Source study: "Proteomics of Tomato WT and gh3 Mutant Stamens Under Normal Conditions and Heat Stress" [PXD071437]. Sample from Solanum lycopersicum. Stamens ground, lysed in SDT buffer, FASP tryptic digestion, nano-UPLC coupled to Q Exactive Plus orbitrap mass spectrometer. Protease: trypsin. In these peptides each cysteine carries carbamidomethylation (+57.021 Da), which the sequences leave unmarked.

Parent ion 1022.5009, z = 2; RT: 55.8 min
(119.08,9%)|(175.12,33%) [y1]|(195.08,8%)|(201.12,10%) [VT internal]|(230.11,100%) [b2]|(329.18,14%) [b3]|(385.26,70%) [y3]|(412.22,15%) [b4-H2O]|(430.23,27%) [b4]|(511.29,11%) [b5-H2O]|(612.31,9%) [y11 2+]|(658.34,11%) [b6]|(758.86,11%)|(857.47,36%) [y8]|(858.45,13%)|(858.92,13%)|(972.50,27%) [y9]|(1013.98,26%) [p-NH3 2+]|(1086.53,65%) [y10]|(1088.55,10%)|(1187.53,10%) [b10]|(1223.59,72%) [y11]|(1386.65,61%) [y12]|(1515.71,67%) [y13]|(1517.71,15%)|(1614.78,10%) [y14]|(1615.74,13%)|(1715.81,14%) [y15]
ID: TQVTVEYHNDNGAMVPLR
Assignment confidence: 0.99
Lower-ranked matches: n/a
Modified residues: none
Formula: C87H138N26O29S
Calculated mass: 2042.9844 Da
Precursor error: +1.4 ppm
Intensity explained: 88%
Cleavages seen: 11 of 17
Order not shown by the fragments: T1-Q2, N11-V15, P16-L17